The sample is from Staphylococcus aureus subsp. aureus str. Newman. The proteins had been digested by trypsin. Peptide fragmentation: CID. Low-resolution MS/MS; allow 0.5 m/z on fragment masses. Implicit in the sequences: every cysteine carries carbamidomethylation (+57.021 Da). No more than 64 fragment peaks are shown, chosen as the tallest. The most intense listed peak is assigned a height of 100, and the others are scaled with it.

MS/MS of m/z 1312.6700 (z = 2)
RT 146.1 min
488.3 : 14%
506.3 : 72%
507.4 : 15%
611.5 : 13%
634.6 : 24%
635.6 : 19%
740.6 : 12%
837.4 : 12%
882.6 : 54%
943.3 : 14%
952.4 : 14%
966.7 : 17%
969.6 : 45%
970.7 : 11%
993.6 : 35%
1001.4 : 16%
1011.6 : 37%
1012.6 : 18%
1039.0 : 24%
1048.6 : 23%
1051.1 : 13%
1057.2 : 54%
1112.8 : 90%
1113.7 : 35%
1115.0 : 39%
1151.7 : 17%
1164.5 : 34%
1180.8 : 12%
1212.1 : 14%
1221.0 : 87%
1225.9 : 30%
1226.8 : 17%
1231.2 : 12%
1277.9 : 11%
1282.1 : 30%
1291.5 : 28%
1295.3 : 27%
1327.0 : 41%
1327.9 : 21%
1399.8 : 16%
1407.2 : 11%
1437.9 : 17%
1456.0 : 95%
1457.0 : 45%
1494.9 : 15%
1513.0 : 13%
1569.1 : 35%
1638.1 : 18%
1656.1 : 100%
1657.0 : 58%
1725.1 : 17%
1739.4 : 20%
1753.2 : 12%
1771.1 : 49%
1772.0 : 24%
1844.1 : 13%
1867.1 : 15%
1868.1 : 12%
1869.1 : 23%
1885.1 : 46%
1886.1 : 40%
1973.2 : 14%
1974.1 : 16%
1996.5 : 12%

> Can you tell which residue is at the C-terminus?
Lysine, i.e. K.

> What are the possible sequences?
AILVDVENDSIETLTETFKPFDK
Confidence: 99%
Runners-up: none close

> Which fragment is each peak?
y4 at 506.3, y4 M+1 at 507.4, b6 at 611.5, y5 at 634.6, b7 at 740.6, b8-NH3 at 837.4, y7 at 882.6, y16^2 at 943.3, b9 at 969.6, b9 M+1 at 970.7, y8 at 1011.6, y8 M+1 at 1012.6, y18^2 at 1057.2, y9 at 1112.8, y9 M+1 at 1113.7, y19^2 at 1115.0, b11-H2O at 1151.7, y20^2 at 1164.5, y21^2 at 1221.0, y10 at 1225.9, y10 M+1 at 1226.8, y11 at 1327.0, y11 M+1 at 1327.9, b13 at 1399.8, y12-H2O at 1437.9, y12 at 1456.0, y12 M+1 at 1457.0, b14-H2O at 1494.9, b14 at 1513.0, y13 at 1569.1, y14-H2O at 1638.1, y14 at 1656.1, y14 M+1 at 1657.0, b16-H2O at 1725.1, y15 at 1771.1, y15 M+1 at 1772.0, b17 at 1844.1, y16-H2O at 1867.1, y16-H2O M+1 at 1868.1, y16 at 1885.1, y16 M+1 at 1886.1, b18-H2O at 1973.2

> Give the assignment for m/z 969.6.
The peak at m/z 969.6 is assigned to b9, which represents the first 9 residues (AILVDVEND), charge 1+.

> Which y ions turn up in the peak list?
y4, y5, y7, y8, y9, y10, y11, y12, y13, y14, y15, y16, y18, y19, y20 and y21.

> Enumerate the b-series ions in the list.
b6, b7, b9, b13, b14 and b17.

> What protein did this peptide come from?
Uncharacterized protein (NWMN_2048, A0A0H3KI18), residues 47 to 69.